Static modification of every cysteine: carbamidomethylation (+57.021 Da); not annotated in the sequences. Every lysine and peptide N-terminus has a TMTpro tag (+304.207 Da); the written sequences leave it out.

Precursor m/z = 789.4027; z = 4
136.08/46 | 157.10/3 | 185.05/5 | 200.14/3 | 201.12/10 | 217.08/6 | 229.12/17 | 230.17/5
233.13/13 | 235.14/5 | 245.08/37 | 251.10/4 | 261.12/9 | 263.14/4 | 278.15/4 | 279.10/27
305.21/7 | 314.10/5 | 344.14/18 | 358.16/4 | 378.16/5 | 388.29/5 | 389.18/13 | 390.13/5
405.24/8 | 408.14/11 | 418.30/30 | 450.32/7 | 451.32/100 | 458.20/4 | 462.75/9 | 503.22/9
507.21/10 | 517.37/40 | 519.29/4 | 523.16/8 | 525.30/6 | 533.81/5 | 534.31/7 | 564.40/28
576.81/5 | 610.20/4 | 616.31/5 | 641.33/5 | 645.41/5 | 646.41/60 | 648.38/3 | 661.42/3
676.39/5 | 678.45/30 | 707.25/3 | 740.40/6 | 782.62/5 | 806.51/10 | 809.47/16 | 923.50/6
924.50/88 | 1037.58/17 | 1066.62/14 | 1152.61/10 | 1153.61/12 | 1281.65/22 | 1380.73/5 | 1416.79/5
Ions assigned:
- y1 +K, 451.32
- y2 +I, 564.40
- y3 +N, 678.45
- y4 +Q, 806.51
- y6 +PY, 1066.62
- y6^2, 533.81
- b1 +L, 418.30
- b2 +V, 517.37
- b3 +E, 646.41
- b4 +Y, 809.47
- b5 +D, 924.50
- b6 +I, 1037.58
- b7 +D, 1152.61
- b8 +E, 1281.65
- b9 +V, 1380.73
- y3-NH3, 661.42
- y6-NH3^2, 525.30
- int. VE-CO, 201.12
- int. DE-CO, 217.08
- int. VE, 229.12
- int. PY-CO, 233.13
- int. VY-CO, 235.14
- int. DE, 245.08
- int. YD-CO, 251.10
- int. PY, 261.12
- int. VY, 263.14
- int. YD, 279.10
- int. DID, 344.14
- int. IDE, 358.16
- int. VYD, 378.16
- int. PYQ, 389.18
- int. EYD-H2O, 390.13
- int. EYD, 408.14
- int. PYQN, 503.22
- int. VEYD, 507.21
- int. YDED, 523.16
- int. PYQNI, 616.31
- imm(Y), 136.08
- cleaved tag, 305.21
- b7 13C, 1153.61
Top hit: LVEYDIDEVVYDEDSPYQNIK [99%]
Modified residues: only the fixed ones | Molecular formula: C130[13C]14H218N26[15N]4O48 | Monoisotopic mass: 3153.5891 Da | Error: -2.3 ppm | Bond coverage: 14 of 20 | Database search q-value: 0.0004

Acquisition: Taxonomy: Homo sapiens. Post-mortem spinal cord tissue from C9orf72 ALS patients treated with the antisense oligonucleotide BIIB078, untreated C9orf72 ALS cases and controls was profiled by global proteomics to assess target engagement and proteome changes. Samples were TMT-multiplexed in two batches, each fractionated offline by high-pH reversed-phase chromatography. Conditions of this sample: run type: fraction series; material: spinal cord tissue; extract: high-pH reversed-phase peptide fraction; fraction: 54. Proteins were subjected to digestion with trypsin. Instrument and fragmentation method: Orbitrap Astral, HCD.